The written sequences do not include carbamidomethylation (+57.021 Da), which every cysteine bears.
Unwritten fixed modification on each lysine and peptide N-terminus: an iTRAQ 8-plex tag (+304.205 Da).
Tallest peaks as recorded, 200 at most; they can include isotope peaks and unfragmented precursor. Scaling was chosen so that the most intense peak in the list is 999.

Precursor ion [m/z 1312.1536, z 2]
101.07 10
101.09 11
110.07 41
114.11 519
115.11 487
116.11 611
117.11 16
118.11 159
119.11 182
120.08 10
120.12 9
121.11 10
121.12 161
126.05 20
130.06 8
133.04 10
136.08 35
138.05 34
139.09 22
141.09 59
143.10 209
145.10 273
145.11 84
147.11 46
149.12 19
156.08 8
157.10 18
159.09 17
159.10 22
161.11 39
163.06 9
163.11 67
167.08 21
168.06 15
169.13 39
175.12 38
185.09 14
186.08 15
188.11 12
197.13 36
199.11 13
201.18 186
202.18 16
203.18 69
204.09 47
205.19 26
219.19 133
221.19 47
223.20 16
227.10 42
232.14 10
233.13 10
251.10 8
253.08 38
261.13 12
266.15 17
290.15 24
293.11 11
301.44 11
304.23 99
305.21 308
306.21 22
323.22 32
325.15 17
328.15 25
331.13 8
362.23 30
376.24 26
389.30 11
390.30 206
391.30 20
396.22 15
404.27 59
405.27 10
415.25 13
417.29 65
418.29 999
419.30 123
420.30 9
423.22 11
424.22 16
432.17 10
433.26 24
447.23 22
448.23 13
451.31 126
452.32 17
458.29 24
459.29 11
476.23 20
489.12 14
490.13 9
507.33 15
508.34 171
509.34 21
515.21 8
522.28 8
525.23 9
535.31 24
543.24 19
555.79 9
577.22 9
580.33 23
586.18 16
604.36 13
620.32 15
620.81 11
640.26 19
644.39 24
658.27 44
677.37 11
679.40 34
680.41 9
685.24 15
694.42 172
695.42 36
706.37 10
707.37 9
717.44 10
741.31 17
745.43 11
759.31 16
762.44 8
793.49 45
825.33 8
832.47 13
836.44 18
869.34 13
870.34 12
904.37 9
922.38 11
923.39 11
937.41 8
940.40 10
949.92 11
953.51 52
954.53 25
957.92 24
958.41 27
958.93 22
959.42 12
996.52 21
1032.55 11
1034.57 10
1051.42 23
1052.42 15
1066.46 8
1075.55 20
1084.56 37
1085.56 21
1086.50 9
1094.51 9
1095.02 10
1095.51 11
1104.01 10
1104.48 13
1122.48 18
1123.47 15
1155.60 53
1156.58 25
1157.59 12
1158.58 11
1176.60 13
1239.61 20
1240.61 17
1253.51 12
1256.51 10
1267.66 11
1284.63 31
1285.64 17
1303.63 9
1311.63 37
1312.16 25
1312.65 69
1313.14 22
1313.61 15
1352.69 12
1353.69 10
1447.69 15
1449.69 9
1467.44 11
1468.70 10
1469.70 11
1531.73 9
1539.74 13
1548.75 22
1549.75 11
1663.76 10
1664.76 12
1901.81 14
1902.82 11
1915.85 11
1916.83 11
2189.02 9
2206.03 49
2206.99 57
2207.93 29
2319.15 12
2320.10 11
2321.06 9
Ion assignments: y1 +K (451.31); y2 +G (508.34); y3 +W (694.42); y4 +V (793.49); y5 +C (953.51); y6 +M (1084.56); y7 +A (1155.60); y8 +E (1284.63); y9 +Y (1447.69); y10 +T (1548.75); y11 +D (1663.76); b1 +I (418.29); b3 +PE (644.39); b4 +T (745.43); b5 +S (832.47); b7 +QD (1075.55); b8 +T (1176.60); b10 +YE (1468.70); b11 +A (1539.74); y10-NH3 (1531.73); y16-H2O++ (1094.51); a1 (390.30); a4 (717.44); parent-NH3++ (1303.63); int(PET) (328.15); int(SQD) (331.13); int(TSQD) (432.17); int(PETSQ) (543.24); int(MCVW) (577.22); int(PETSQD) (658.27); imm(Q) (101.07); imm(C(cam)) (133.04); imm(Y) (136.08); imm(W) (159.09); intact tag (305.21); tag reporter (114.11); tag reporter (115.11); tag reporter (116.11); tag reporter (117.11); tag reporter (118.11); tag reporter (119.11); tag reporter (120.12); tag reporter (121.11); tag reporter (121.12); intact tag iso1 (306.21); a1 iso1 (391.30); b1 iso1 (419.30); b1 iso2 (420.30); y1 iso1 (452.32); y2 iso1 (509.34); y3 iso1 (695.42); y5 iso1 (954.53); y6 iso1 (1085.56); y8 iso1 (1285.64); b10 iso1 (1469.70); y10 iso1 (1549.75); y11 iso1 (1664.76)
Peptide candidates:
1) IPETSQDTYEAMCVWGK: 99%
Calculated mass: 2622.2919 Da | Intensity explained: 58% | Backbone bonds with an ion: 15 of 16 | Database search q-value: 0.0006 | Source protein: Hydroxyacyl-coenzyme A dehydrogenase, mitochondrial (C7M84_008570, A0A3R7QAN5) | Neutral mass: 2622.293 Da

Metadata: Derived from Penaeus vannamei. Experimental condition: material: hepatopancreas; treatment: white spot syndrome virus infection; time: 12 h post infection. The digesting enzyme was trypsin. The instrument in this experiment was Q Exactive HF.